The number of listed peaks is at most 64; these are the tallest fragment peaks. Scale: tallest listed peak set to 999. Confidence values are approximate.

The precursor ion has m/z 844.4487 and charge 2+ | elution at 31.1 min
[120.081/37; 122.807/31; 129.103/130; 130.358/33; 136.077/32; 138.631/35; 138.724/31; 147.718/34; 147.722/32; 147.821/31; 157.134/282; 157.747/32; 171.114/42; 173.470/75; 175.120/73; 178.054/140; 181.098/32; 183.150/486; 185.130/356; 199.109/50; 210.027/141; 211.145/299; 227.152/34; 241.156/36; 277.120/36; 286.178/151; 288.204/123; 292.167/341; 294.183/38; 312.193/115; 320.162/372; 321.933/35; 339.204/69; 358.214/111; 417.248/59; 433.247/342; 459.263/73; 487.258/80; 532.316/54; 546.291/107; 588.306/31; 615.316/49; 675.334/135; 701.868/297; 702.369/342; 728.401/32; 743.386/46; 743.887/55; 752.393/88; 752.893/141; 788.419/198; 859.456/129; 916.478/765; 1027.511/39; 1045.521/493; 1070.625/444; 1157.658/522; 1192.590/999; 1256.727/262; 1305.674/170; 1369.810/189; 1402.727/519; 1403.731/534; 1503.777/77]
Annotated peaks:
| m/z | ion |
|---|---|
| 175.120 | y1 +R |
| 288.204 | y2 +I |
| 417.248 | y3 +E |
| 546.291 | y4 +E |
| 675.334 | y5 +E |
| 788.419 | y6 +L |
| 859.456 | y7 +A |
| 916.478 | y8 +G |
| 1045.521 | y9 +E |
| 1192.590 | y10 +F |
| 1305.674 | y11 +I |
| 1402.727 | y12 +P |
| 701.868 | y12^2 |
| 1503.777 | y13 +T |
| 752.393 | y13^2 |
| 185.130 | b2 +AI |
| 286.178 | b3 +T |
| 1027.511 | y9-H2O |
| 743.386 | y13-H2O^2 |
| 157.134 | a2 |
| 171.114 | TP-CO internal |
| 181.098 | TP-H2O internal |
| 183.150 | PI-CO internal |
| 199.109 | TP internal |
| 211.145 | PI internal |
| 277.120 | FE internal |
| 294.183 | ITP-H2O internal |
| 312.193 | ITP internal |
| 358.214 | PIF internal |
| 459.263 | TPIF internal |
| 487.258 | PIFE internal |
| 615.316 | PIFEGA internal |
| 120.081 | immonium F |
| 702.369 | y12^2 isotope |
| 743.887 | y13-H2O^2 isotope |
| 752.893 | y13^2 isotope |
| 1403.731 | y12 isotope |
ID: AITPIFEGALEEEIR (0.99)
Mods: none; Elemental formula: C76H122N18O25; Calculated mass: 1686.8829 Da; Precursor mass error: -0.0 ppm; Bonds covered: 13 of 14; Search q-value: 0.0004; Protein match: DNA-directed RNA polymerase subunit beta (rpoB, Q1Q128); Residues: 1063-1077; Organism: Kuenenia stuttgartiensis

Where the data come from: Sample from Candidatus Kuenenia stuttgartensis. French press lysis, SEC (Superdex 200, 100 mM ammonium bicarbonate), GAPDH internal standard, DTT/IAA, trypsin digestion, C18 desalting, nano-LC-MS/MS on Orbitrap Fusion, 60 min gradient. Enzymatic digestion was performed using trypsin. Fragmentation by HCD; spectra measured on Orbitrap Fusion.